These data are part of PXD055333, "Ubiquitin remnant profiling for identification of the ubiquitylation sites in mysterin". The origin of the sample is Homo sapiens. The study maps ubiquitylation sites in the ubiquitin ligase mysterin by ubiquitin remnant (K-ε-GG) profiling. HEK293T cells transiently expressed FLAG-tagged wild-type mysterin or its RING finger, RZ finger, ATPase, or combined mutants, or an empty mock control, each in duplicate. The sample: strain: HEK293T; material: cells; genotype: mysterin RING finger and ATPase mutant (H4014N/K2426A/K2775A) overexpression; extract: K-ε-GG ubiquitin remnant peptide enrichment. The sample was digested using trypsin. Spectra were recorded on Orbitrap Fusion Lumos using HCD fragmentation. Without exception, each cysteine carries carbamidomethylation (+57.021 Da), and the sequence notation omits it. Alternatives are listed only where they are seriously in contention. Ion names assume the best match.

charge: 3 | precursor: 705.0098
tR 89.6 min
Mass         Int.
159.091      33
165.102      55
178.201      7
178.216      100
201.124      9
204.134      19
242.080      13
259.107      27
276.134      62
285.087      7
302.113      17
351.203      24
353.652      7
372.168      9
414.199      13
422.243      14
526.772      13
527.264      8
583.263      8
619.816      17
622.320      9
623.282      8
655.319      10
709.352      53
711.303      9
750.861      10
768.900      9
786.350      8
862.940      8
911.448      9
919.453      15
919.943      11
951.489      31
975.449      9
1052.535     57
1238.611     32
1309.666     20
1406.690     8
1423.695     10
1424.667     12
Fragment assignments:
276.134 → b2
1052.535 → y9
709.352 → y7
159.091 → immonium W
1238.611 → y10
951.489 → y8
259.107 → b2-NH3
351.203 → y3
1309.666 → y11
204.134 → y2
619.816 → y10++
302.113 → int WD
919.453 → y15++
422.243 → y4
526.772 → y9++
414.199 → int DLNA
1423.695 → y12
655.319 → y11++
768.900 → y13++
372.168 → int NAW
975.449 → b16-NH3++
622.320 → y6
1406.690 → y12-NH3
786.350 → b6-H2O
Best hit: FQWDLNAWTK[+114.0429]SAEAFGK
Conf.: 99%
Chemical formula: C98H137N25O28
Precursor mass error: +0.5 ppm
Matched intensity: 65%
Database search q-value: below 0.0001
Observed mass: 2112.008 Da